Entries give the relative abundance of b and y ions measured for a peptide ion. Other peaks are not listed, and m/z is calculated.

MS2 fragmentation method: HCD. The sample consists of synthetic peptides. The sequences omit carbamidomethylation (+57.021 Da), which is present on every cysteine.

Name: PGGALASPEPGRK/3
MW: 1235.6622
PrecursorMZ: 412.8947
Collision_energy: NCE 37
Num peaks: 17
147.113 34 y1
155.081 77 b2
212.103 197 b3
229.148 116 y4^2
283.140 466 b4
303.214 13 y2
342.195 38 y6^2
360.235 65 y3
396.224 258 b5
457.288 999 y4
467.261 122 b6
554.293 44 b7
586.331 115 y5
683.383 220 y6
770.416 72 y7
841.453 35 y8
954.537 13 y9

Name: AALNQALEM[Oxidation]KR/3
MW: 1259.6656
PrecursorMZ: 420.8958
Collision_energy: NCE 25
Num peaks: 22
143.081 209 b2
175.119 40 y1
225.628 9 y3^2
256.166 21 b3
290.150 7 y4^2
303.214 10 y2
346.692 17 y5^2
382.210 50 y6^2
446.239 110 y7^2
450.249 34 y3
498.267 16 b5
503.261 606 y8^2
543.784 3 b10^2
559.803 999 y9^2
569.304 6 b6
579.292 79 y4
595.322 375 y10^2
682.388 3 b7
692.376 101 y5
763.413 144 y6
891.472 43 y7
1005.515 10 y8

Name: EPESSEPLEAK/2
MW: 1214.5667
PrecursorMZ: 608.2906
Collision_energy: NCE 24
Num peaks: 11
147.113 137 y1
218.150 331 y2
347.193 173 y3
460.277 49 y4
495.243 111 y9^2
543.769 210 y10^2
557.329 999 y5
686.372 382 y6
773.404 416 y7
860.436 415 y8
989.479 215 y9

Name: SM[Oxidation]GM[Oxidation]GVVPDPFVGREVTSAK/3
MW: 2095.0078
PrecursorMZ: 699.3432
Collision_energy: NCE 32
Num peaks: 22
147.113 92 y1
218.150 31 y2
235.075 213 b2
292.096 151 b3
305.182 45 y3
406.230 44 y4
439.132 70 b4
505.298 15 y5
595.221 59 b6
595.830 999 y11^2
653.344 35 y12^2
694.290 52 b7
701.870 714 y13^2
751.404 398 y14^2
800.938 51 y15^2
829.449 292 y16^2
847.463 65 y8
902.967 60 y17^2
931.477 304 y18^2
1190.653 145 y11
1402.733 153 y13
1501.801 19 y14

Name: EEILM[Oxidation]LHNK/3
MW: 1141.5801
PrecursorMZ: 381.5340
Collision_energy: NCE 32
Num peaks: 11
147.113 227 y1
256.153 92 y4^2
259.092 77 b2
261.156 814 y2
329.671 384 y5^2
386.213 910 y6^2
398.215 848 y3
442.755 111 y7^2
511.299 917 y4
658.334 999 y5
771.418 405 y6

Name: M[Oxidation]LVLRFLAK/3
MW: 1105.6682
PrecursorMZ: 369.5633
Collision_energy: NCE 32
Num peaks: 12
147.113 999 y1
218.150 554 y2
261.127 63 b2
317.705 131 y5^2
331.234 133 y3
374.247 583 y6^2
423.782 538 y7^2
478.302 88 y4
480.324 92 y8^2
634.404 149 y5
747.488 263 y6
846.556 64 y7

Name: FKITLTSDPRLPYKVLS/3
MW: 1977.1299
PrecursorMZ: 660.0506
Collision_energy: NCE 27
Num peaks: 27
106.050 12 y1
219.134 68 y2
276.171 129 b2
318.202 7 y3
389.255 64 b3
446.297 6 y4
453.750 3 b8^2
490.302 17 b4
536.829 999 y9^2
580.327 4 b10^2
603.386 24 b5
636.869 7 b11^2
637.859 12 y11^2
688.383 38 y12^2
704.434 15 b6
706.413 6 y6
744.925 30 y13^2
766.927 9 b13^2
791.466 4 b7
795.448 108 y14^2
819.497 5 y7
830.975 25 b14^2
851.991 154 y15^2
880.509 26 b15^2
906.493 284 b8
1072.651 20 y9
1274.710 5 y11

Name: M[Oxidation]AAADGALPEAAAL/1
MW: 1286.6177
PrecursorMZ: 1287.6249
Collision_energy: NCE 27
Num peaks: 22
203.139 7 y2
219.080 29 b2
274.176 2 y3
290.117 39 b3
345.213 18 y4
361.154 48 b4
476.181 71 b5
533.202 55 b6
571.309 999 y6
604.240 349 b7
684.393 191 y7
717.324 571 b8
755.430 5 y8
812.451 19 y9
814.376 15 b9
927.478 11 y10
943.419 47 b10
998.515 14 y11
1014.456 74 b11
1069.552 9 y12
1085.493 99 b12
1156.530 68 b13